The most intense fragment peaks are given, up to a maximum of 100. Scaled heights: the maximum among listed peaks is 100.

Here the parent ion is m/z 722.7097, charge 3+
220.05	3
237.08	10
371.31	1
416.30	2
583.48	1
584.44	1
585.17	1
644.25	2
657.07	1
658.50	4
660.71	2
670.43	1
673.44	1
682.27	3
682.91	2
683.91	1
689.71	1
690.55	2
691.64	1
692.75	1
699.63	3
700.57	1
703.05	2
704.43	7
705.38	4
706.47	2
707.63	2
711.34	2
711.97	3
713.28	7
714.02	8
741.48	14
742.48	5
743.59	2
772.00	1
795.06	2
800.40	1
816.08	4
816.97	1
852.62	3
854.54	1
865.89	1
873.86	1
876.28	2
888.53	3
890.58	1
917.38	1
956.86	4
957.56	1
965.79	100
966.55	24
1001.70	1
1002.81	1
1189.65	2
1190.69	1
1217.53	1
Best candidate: VHPSDLGDKSEFLPLDLQR
Assignment confidence: near certain
Runners-up: none
Modified residues: none | Calculated mass: 2165.1117 Da | Mass error: -2.0 ppm | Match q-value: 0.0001 | Protein: Uncharacterized protein (Tb09.211.0950, Q38E61) | Protein's organism: Trypanosoma brucei
Ion assignments: 741.48 is y6; 816.08 is y14^2; 965.79 is y17^2 +PSD; 237.08 is b2 +VH; 713.28 is b13^2; 704.43 is b13-H2O^2; 742.48 is y6 iso1

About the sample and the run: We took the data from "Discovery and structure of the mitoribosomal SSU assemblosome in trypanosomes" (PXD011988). Species sampled: Trypanosoma brucei brucei TREU927. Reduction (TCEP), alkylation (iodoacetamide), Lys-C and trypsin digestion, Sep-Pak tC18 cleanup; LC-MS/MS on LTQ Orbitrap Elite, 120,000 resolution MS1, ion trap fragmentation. Sample conditions: strain: TREU927; material: affinity-purified mitoribosomal small subunit assembly intermediate. Proteins were digested with trypsin. Acquisition was done on LTQ Orbitrap Elite. The fragment scans are low resolution (about ±0.5 m/z).